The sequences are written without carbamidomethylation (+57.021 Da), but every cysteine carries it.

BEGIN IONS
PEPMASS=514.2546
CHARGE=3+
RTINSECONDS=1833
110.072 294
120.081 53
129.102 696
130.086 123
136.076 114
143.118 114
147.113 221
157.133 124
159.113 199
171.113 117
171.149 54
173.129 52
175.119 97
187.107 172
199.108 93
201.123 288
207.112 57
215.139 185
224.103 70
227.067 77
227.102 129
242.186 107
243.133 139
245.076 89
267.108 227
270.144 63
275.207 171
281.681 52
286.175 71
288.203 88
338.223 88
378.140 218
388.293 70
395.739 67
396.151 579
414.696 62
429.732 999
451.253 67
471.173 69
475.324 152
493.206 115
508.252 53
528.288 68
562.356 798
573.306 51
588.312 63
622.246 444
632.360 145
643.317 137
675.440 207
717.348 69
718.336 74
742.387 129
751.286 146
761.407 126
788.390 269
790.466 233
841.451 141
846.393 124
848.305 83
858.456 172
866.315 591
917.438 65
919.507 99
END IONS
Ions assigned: {"110.072": "imm(H)", "129.102": "y1-H2O", "130.086": "y1-NH3", "147.113": "y1", "173.129": "internal-IS-CO", "199.108": "internal-EP-CO", "201.123": "internal-IS", "227.067": "internal-ED-H2O", "227.102": "internal-EP", "242.186": "internal-LK", "245.076": "internal-ED", "267.108": "b2", "275.207": "y2", "281.681": "y5++", "338.223": "y6++", "378.140": "b3-H2O", "388.293": "y3", "395.739": "y7++", "396.151": "b3", "451.253": "y8-H2O++", "471.173": "internal-PEED", "475.324": "y4", "493.206": "b4", "508.252": "prec-H2O+++", "562.356": "y5", "573.306": "y10++", "622.246": "b5", "675.440": "y6", "751.286": "b6", "790.466": "y7", "848.305": "b7-H2O", "866.315": "b7", "919.507": "y8"}
Best match: HEEPEEDISSLKK
Conf.: very strong
Theoretical neutral mass: 1539.7417 Da
Bond coverage: 11 of 12
Organism: Giardia intestinalis
Neutral mass: 1539.742 Da

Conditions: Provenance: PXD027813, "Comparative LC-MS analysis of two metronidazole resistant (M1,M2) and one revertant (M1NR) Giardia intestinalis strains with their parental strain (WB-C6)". Taxon: Giardia lamblia ATCC 50803. Conditions of this sample: material: trophozoite cells; medium: TYI-S-33; strain: WB-C6; genotype: parental, metronidazole sensitive. For digestion, trypsin was used. The spectra come from Q Exactive Plus, and fragmentation was by HCD.